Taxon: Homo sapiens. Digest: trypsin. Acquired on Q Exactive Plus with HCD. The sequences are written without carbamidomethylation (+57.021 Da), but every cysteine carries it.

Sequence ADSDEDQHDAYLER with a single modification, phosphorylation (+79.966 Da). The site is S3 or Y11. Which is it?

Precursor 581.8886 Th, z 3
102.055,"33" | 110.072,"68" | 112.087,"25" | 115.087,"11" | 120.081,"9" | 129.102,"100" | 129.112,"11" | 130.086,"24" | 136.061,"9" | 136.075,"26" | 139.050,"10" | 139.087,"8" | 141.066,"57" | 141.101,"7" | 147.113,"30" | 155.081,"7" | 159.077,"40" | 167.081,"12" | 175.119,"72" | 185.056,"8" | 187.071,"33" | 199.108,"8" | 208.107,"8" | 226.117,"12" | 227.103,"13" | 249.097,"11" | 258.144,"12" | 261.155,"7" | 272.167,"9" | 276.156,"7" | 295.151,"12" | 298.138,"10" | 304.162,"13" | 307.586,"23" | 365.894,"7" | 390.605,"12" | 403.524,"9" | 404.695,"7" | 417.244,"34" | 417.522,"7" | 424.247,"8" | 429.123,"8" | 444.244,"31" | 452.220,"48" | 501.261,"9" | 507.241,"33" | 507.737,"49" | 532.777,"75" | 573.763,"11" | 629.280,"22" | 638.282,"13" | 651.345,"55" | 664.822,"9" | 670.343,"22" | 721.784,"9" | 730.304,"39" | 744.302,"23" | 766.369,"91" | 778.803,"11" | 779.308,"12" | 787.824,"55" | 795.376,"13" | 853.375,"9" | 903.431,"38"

The ion evidence from y7 2+ at 452.220, y5 at 651.345 and y6 at 766.369 matches a modified S3 and not a modification on Y11. Modification site S3, peptide ADS[Phospho]DEDQHDAYLER.

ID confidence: 0.99
Annotation: [(102.055, "immonium E"), (110.072, "immonium H"), (112.087, "immonium R-NH3"), (129.112, "immonium R"), (136.075, "immonium Y"), (159.077, "a2"), (175.119, "y1"), (187.071, "b2"), (304.162, "y2"), (417.244, "y3"), (452.220, "y7 2+"), (507.241, "y8-H2O 2+"), (507.737, "y8-NH3 2+"), (573.763, "y9 2+"), (629.280, "y10-H2O 2+"), (638.282, "y10 2+"), (651.345, "y5"), (730.304, "y12-H3PO4 2+"), (766.369, "y6"), (787.824, "y13-H3PO4 2+"), (903.431, "y7")]